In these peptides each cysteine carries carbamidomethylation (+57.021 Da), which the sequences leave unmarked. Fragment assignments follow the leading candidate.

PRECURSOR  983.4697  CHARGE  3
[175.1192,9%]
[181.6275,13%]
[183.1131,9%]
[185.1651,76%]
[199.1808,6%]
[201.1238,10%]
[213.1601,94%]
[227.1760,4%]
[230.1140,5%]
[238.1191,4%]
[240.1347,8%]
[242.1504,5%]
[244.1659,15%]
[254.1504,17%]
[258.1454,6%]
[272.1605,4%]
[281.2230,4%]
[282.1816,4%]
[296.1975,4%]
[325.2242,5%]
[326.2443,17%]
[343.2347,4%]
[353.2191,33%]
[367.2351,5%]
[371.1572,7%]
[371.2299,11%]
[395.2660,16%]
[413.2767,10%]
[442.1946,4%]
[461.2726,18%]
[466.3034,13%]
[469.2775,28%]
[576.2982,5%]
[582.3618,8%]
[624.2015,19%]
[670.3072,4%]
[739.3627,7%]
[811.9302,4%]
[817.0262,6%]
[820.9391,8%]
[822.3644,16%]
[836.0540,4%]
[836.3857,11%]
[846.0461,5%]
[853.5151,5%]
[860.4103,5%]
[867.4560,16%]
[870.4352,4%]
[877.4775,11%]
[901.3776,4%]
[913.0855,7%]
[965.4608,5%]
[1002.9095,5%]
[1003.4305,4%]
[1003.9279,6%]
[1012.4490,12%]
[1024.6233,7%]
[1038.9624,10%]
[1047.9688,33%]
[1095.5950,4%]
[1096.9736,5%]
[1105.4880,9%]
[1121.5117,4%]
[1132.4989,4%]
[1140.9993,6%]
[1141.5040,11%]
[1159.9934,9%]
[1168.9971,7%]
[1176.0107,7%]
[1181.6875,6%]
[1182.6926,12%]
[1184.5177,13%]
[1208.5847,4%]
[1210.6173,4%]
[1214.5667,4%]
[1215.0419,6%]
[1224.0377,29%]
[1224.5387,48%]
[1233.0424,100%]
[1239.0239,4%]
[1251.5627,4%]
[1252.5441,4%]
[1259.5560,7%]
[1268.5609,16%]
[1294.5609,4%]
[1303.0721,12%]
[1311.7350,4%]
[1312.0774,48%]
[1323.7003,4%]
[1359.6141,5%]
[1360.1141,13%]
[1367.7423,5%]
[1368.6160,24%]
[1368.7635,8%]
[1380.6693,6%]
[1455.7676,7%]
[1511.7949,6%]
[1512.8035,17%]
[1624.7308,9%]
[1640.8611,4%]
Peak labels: none
Plausible peptides: none found

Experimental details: Taxonomy: Cricetulus griseus. Peptides were produced with trypsin as the protease. The instrument in this experiment was Orbitrap Eclipse; ions were fragmented by HCD.